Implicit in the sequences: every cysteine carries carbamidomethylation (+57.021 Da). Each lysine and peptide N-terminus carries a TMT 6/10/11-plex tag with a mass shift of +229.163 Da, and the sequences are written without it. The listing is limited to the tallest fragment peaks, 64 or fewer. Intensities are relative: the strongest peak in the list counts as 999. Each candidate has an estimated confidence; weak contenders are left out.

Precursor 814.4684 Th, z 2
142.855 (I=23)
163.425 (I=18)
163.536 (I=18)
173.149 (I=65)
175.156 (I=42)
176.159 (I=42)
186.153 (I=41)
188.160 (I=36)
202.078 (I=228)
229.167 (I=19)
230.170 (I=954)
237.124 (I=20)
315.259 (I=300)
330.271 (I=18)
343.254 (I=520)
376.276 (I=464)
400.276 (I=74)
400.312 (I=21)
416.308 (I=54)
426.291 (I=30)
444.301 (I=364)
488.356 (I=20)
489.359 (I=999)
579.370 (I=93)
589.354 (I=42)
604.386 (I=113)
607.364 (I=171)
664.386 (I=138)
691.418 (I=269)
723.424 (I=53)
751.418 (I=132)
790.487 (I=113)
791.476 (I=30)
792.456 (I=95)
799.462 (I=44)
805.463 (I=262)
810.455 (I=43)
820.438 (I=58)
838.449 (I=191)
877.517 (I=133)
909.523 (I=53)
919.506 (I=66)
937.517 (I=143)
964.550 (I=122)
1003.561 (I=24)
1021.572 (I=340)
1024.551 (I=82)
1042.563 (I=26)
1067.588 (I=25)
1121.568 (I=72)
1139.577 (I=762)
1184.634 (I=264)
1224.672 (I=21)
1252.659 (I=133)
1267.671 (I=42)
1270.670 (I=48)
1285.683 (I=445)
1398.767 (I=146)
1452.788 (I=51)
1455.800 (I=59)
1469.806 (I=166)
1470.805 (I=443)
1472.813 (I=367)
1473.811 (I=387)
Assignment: unknown
Observed mass: 1626.922 Da

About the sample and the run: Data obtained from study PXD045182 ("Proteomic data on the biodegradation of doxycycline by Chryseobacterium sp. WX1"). Biological source: Chryseobacterium sp. P567. The sample: strain: WX1; material: cells; time: 24 h; medium: doxycycline degradation medium. Proteolysis was carried out with trypsin. Instrument: Orbitrap Exploris 480, HCD.